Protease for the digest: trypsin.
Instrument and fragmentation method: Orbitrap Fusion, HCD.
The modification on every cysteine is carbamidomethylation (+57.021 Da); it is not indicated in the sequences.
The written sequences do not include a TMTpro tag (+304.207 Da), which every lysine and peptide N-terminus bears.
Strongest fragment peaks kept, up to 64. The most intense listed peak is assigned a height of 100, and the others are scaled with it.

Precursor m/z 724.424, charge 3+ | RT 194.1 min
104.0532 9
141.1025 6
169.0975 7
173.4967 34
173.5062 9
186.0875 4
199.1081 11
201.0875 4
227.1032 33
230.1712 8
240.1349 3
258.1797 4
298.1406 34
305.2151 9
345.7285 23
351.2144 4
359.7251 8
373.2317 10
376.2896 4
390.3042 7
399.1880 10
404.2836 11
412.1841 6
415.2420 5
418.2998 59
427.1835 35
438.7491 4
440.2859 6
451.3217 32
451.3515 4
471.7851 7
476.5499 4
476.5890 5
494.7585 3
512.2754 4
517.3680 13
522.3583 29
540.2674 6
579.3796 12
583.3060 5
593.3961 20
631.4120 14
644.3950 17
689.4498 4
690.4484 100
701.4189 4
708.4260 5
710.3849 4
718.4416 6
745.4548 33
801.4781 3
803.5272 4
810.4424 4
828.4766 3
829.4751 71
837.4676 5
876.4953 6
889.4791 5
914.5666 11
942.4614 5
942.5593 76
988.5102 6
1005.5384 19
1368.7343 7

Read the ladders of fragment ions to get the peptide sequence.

The precursor at m/z 724.424 with charge 3+ has a neutral mass of 2170.250 Da.

The y series is read from the C-terminus and starts from water plus a proton (19.018):
y1 451.3217: +432.3039 = K(+304.21)
y2 522.3583: +71.0366 = A
y3 593.3961: +71.0378 = A
y4 690.4484: +97.0523 = P
y5 803.5272: +113.0788 = L/I
Going from the last y ion to the whole peptide (MH+): 1367.73 = a stretch that the mass alone does not identify

The b ladder begins at 1.007 (a proton) and is read from the N-terminus:
b1 418.2998: +417.2925 = L/I with the terminal +304.21
b3 644.3950: +226.0952 = a gap consistent with E + P
b4 701.4189: +57.0239 = G
b5 829.4751: +128.0562 = Q
b6 942.5593: +113.0842 = L/I
b? 1368.7343: +426.1750 = a stretch that the mass alone does not identify

Putting the steps together: L(226.0952 Da)GQL(426.1750 Da)LPAAK. This is not a full sequence. L = Leu or Ile.

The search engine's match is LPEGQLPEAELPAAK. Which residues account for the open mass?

226.0952 = PE (calculated 226.095)
426.1750 = PEAE (calculated 426.175)
Peptide mass: 2170.249 Da (calculated).

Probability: 0.99
Fragment assignments: 690.4484 y4+, 942.5593 b6+, 829.4751 b5+, 418.2998 b1+, 427.1835 PEAE internal, 298.1406 PEA internal, 227.1032 PE internal, 451.3217 y1+, 522.3583 y2+, 345.7285 y4++, 593.3961 y3+, 644.3950 b3+, 914.5666 y6-H2O+, 199.1081 PE-CO internal, 305.2151 intact tag, 1368.7343 b10+, 169.0975 PA internal, 390.3042 a1+, 141.1025 PA-CO internal, 412.1841 PEGQ internal, 540.2674 PEAEL internal, 701.4189 b4+, 201.0875 EA internal, 803.5272 y5+, 186.0875 GQ internal, 801.4781 a5+, 240.1349 PAA internal